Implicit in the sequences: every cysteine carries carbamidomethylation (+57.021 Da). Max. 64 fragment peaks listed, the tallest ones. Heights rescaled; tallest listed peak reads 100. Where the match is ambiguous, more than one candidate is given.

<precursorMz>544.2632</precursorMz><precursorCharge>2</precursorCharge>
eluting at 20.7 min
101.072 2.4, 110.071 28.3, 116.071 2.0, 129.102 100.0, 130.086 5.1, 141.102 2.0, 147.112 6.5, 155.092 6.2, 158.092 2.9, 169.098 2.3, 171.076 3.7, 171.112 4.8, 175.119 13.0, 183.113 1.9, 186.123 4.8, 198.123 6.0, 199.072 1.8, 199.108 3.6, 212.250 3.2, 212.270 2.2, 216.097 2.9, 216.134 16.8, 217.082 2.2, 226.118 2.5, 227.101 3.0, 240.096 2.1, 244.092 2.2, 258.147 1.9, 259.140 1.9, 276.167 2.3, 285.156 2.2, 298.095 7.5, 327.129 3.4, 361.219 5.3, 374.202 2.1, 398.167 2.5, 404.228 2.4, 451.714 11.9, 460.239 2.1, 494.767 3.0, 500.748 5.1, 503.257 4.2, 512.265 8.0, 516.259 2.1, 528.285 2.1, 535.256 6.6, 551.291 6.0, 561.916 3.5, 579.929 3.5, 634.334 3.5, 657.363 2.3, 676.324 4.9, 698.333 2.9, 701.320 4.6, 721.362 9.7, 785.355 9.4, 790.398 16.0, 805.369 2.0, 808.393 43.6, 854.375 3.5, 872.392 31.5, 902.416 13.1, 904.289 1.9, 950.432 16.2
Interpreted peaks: y1 at 175.12, y2 at 276.17, y3 at 404.23, y4 at 551.29, y5 at 698.33, y6 at 785.36, y7 at 872.39, y8^2 at 500.75, b2 at 216.13, y1-NH3 at 158.09, y2-NH3 at 259.14, y5-CH4SO at 634.33, y6-CH4SO at 721.36, y7-CH4SO at 808.39, y7-H2O at 854.38, b2-H2O at 198.12, b2-NH3 at 199.11, b3-H2O at 285.16, b7-NH3^2 at 398.17, precursor-CH4SO^2 at 512.27, precursor-H2O^2 at 535.26, imm Q at 101.07
First choice: SKSSM(+15.99)FQTR (confidence 99%)
Mods: oxidation on M5
Theoretical neutral mass: 1086.5128 Da
Protein match: Platelet glycoprotein 4 (Cd36, Q08857)
Residues: 165-173
Taxon: Mus musculus

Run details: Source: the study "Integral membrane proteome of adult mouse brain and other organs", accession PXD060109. The sample originates from Mus musculus. Conditions of this sample: genotype: wild type; material: lung; extract: integral membrane fraction (carbonate-extracted); time: adult. The proteins had been digested by trypsin.